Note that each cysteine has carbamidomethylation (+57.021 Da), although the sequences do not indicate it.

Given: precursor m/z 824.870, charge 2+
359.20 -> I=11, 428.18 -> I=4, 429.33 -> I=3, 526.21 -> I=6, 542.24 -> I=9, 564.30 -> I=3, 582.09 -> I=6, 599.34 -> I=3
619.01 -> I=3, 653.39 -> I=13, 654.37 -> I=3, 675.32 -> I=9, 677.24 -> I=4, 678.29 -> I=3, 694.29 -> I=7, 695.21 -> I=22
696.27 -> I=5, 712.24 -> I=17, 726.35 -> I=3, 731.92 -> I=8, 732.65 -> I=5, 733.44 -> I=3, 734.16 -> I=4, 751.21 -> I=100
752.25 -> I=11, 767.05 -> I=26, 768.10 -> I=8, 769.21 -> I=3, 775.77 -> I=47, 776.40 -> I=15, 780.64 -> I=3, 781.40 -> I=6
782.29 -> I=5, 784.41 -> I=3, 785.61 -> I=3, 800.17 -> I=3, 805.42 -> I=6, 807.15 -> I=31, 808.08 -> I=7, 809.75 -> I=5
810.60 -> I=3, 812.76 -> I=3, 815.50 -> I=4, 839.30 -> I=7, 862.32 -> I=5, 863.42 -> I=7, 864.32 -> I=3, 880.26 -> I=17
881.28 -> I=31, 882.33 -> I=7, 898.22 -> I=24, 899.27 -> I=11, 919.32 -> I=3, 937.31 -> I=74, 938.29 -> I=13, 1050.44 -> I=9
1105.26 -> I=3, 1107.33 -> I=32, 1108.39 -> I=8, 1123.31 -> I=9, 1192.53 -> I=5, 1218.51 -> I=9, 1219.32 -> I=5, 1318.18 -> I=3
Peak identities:
359.20,y3
428.18,y4-H3PO4
526.21,y4
542.24,b5
582.09,b6-NH3
599.34,b6
653.39,y6-H3PO4
675.32,y12++
694.29,b7-H2O
695.21,b7-NH3
696.27,b7-NH3 isotope
712.24,b7
731.92,y13++
734.16,y6-NH3
751.21,y6
775.77,parent-H3PO4++
839.30,y8-H3PO4
862.32,y7-H2O
880.26,y7
881.28,b9-NH3
882.33,b9-NH3 isotope
898.22,b9
899.27,b9 isotope
919.32,y8-H2O
937.31,y8
938.29,y8 isotope
1050.44,y9
1107.33,y10
1108.39,y10 isotope
1123.31,b11
1192.53,b12-H3PO4
1218.51,y11-NH3
1219.32,y11-NH3 isotope
Assignment: ADLNQGIGEPQS[+79.9663]PSR
Chance of being right: 85%
Lower-ranked matches: ADLNQGIGEPQSPS[+79.9663]R (15%)
Molecular formula: C64H106N21O28P
Monoisotopic mass: 1647.7254 Da
Intensity explained: 74%
Bond coverage: 9 of 14
Protein: EF-hand domain-containing protein D2 (Efhd2, Q9D8Y0)
Protein positions: 63-77

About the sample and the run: Taxon: Mus musculus. Experimental condition: run type: fraction series; material: testis; extract: phosphopeptides, SCX-IMAC enrichment; fraction: 4. The proteins underwent trypsin digestion. Acquisition: CID on LTQ Orbitrap. Low-resolution MS/MS; allow 0.5 m/z on fragment masses.